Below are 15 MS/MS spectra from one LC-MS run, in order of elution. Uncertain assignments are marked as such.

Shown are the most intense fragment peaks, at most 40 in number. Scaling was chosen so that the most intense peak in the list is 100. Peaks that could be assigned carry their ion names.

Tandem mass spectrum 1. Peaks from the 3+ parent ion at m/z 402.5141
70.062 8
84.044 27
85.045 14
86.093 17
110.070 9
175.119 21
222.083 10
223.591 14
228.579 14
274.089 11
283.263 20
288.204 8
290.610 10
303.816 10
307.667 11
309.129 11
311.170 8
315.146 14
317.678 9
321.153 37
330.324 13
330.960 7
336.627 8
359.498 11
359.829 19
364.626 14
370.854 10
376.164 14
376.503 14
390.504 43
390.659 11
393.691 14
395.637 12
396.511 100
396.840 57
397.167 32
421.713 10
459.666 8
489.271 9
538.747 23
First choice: unidentified

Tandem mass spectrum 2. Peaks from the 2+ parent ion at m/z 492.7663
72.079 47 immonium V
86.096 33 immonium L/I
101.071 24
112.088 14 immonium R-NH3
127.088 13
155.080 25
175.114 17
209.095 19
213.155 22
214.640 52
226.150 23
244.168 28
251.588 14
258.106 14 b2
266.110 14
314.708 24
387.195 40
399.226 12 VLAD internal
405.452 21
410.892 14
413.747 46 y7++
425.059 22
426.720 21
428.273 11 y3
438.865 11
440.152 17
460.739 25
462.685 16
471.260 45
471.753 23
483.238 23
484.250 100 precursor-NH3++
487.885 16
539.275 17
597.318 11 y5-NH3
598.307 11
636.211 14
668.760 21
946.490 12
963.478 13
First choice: [Carbamyl]-DVLADRPR
Confidence: 0.30

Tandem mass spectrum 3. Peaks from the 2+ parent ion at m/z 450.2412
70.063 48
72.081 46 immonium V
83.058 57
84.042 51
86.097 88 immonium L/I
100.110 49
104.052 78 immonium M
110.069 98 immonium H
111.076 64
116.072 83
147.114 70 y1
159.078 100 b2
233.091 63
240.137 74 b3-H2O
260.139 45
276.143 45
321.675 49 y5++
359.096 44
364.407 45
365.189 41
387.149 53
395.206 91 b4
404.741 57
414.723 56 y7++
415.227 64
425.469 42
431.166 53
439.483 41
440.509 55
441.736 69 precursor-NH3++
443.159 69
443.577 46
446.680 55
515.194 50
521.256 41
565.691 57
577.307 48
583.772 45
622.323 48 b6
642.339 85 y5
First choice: ASVHINMK
Confidence: 0.98

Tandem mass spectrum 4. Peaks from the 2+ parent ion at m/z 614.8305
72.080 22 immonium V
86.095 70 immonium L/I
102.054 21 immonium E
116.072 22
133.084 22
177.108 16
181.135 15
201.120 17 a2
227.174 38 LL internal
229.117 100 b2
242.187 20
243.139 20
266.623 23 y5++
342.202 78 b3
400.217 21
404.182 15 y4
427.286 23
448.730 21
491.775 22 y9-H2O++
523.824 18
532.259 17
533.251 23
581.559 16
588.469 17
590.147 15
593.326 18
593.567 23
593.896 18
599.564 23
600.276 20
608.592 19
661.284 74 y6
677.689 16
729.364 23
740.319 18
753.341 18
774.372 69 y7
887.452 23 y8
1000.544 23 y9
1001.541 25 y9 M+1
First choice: VELLLEQN[Deamidated]GGR
Confidence: 0.95

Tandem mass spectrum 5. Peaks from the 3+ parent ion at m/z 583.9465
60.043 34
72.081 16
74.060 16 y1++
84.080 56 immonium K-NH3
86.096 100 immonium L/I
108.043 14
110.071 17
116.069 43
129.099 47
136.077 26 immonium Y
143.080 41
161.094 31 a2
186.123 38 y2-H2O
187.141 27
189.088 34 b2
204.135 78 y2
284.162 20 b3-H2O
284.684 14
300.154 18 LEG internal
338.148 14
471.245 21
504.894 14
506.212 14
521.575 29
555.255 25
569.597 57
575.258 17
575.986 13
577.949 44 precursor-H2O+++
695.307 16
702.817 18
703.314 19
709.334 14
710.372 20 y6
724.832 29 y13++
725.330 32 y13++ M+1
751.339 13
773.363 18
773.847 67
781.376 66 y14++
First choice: STLTQGLATEYTLEGK plus a calcium ion in place of two protons (+37.947 Da), site not determined
Confidence: 0.40

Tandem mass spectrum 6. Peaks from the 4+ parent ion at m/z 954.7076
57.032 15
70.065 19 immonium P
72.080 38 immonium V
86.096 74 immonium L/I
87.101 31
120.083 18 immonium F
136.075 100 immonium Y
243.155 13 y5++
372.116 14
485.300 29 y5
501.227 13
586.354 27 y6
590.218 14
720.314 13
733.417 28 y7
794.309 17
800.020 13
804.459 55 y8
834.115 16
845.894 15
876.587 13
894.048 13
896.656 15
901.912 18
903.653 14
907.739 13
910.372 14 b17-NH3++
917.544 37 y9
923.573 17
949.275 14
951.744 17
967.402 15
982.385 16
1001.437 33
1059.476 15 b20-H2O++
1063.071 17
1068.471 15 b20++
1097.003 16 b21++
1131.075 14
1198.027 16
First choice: TDNYDGVHDMTGKDTVSVTVGAEGNGGGYLAFTPAAVK at M+1
Confidence: 0.50
Other contenders: TDNYDGVHDMTGKDTVSVTVGAEGN[Deamidated]GGGYLAFTPAAVK (prob. 0.05)

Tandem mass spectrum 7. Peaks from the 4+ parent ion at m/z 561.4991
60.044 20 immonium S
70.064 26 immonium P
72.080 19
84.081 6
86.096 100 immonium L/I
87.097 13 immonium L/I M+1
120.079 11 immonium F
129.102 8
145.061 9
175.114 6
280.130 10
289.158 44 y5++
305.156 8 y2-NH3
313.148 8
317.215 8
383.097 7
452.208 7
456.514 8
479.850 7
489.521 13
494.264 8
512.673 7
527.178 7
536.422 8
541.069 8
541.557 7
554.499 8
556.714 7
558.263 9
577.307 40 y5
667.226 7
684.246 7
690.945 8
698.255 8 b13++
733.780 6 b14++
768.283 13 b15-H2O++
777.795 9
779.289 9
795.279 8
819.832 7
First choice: DGGPRPDSTMDDLASLPSAFR + a calcium ion in place of two protons (+37.947 Da) (site open)
Confidence: 0.40

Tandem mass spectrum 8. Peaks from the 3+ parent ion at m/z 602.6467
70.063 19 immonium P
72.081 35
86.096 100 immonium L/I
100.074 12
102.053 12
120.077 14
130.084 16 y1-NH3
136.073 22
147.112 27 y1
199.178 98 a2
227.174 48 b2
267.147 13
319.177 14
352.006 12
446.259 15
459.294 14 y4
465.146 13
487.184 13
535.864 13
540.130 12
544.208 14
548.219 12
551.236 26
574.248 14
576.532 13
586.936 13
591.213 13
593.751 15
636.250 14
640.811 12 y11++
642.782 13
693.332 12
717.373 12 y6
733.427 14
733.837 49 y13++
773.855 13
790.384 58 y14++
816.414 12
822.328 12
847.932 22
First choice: LLIGESIPLDEEQALK and a calcium ion in place of two protons (+37.947 Da), position not fixed by the fragments
Confidence: 0.40

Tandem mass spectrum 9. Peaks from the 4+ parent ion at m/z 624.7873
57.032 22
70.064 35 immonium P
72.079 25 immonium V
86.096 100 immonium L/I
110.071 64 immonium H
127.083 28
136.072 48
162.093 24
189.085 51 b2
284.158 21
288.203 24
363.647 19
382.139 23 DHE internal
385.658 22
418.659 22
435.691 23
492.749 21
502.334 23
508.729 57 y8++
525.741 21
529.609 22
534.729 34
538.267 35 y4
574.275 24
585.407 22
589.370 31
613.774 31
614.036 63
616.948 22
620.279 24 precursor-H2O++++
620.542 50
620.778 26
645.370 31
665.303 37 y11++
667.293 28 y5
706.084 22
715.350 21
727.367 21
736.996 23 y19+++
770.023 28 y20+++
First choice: TSVDNITEGLVELAPDHEDTFR plus a calcium ion in place of two protons (+37.947 Da), site not determined
Confidence: 0.35

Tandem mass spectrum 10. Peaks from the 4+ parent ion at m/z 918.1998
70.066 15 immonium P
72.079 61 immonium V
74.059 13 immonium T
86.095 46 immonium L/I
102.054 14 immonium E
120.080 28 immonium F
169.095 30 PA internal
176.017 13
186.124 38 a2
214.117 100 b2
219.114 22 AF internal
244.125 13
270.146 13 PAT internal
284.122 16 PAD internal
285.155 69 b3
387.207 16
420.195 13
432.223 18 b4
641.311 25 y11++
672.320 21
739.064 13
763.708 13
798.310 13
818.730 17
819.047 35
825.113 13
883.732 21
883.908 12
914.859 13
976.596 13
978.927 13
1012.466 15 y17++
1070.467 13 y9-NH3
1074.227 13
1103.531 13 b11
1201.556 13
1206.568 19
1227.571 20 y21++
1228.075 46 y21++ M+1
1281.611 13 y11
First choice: NVAFPATTTAELPADFAK[Carbamyl]YAHEPPEAVTFSYDR
Confidence: 0.35

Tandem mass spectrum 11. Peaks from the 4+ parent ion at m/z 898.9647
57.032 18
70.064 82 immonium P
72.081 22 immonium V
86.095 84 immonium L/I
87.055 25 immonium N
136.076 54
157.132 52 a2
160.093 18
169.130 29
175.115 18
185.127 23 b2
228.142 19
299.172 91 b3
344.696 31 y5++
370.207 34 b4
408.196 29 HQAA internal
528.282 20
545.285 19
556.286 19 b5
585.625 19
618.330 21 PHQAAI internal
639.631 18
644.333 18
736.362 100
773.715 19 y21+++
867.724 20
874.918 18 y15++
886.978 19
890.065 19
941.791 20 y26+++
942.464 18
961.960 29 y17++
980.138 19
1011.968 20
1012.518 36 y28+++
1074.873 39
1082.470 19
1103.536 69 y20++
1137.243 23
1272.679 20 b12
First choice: ALNAWVLPHQAAIPSVSSAFEDGVIVDDDLRER at M+2
Confidence: 0.90

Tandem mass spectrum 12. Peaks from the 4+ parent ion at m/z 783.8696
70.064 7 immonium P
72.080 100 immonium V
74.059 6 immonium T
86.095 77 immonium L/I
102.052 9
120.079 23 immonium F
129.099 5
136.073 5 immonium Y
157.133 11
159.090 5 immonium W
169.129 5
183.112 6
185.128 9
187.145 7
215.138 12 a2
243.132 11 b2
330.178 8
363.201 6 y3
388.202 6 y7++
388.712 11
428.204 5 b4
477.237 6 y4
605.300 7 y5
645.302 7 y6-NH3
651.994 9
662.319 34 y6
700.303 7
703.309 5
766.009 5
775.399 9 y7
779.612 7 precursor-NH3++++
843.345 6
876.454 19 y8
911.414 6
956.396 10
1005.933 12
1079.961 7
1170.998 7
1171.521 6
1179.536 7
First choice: LEANTDYWGEGPNVDEVVFVTIGQNSTR plus a sodium ion in place of a proton (+21.982 Da), site not determined
Confidence: 0.40

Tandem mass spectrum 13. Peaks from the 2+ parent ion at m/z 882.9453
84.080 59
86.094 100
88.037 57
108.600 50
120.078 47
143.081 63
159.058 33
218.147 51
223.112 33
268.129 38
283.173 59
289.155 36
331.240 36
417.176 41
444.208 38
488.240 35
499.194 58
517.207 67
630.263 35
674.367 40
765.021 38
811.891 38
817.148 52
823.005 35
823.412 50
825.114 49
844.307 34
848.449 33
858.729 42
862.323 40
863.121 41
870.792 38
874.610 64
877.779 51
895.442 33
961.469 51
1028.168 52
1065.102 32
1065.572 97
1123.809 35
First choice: not identified

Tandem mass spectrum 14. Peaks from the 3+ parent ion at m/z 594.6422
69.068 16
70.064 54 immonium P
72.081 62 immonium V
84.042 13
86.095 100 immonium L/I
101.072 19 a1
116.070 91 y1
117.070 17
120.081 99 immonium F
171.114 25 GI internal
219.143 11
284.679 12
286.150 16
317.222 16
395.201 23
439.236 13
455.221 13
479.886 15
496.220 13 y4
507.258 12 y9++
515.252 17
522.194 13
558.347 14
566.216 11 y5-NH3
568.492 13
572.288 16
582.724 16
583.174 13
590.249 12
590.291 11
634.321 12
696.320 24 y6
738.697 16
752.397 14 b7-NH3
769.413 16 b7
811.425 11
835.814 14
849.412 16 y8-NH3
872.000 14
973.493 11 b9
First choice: QELLADVFGILSHDQP
Confidence: 0.35

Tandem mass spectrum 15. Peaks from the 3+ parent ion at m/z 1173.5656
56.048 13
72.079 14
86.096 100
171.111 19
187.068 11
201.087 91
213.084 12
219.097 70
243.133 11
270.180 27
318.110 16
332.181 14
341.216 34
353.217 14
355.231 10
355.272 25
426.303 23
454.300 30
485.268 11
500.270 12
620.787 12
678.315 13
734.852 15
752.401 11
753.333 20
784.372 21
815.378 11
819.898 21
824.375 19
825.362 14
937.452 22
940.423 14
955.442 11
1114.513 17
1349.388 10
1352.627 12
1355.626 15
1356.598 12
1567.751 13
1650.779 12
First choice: no confident match

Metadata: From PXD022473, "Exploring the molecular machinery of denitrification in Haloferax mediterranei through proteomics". The sample derives from Haloferax mediterranei ATCC 33500. The sample: strain: R-4 (ATCC 33500); material: membrane fraction (detergent micelles); genotype: wild type; treatment: anaerobic with 50 mM nitrate (denitrifying); time: 6 days anaerobic incubation; medium: 20% salt water with 0.5% yeast extract; extract: Triton X-100 solubilised membrane proteins; method: reversed-phase peptide LC, positive ESI QTOF, Auto MS/MS. Proteins were subjected to digestion with trypsin. Frag. method: CID.